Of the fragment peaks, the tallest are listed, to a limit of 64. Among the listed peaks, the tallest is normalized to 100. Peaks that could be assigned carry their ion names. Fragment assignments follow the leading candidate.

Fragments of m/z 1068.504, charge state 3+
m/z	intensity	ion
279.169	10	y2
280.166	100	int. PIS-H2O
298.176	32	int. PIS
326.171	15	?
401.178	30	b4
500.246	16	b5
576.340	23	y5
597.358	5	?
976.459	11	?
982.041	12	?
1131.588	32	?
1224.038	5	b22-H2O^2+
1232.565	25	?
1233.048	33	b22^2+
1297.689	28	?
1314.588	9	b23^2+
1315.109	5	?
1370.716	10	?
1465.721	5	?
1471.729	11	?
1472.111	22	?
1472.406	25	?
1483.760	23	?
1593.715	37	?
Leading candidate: TNNAVQQN(+0.98)GYNDDGNEVRVFVEYPISIF
Est. probability: 25%
Precursor neutral mass: 3202.490 Da

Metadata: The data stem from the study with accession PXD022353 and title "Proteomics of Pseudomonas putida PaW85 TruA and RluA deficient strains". Sample organism: Pseudomonas putida KT2440. Sample details: strain: PaW85 (KT2440 isogenic); material: whole cells; genotype: truA deletion; medium: M9 glucose + casamino acids; time: mid-log phase. Cleavage enzyme: trypsin. The mass spectrometer used for acquisition was LTQ Orbitrap XL.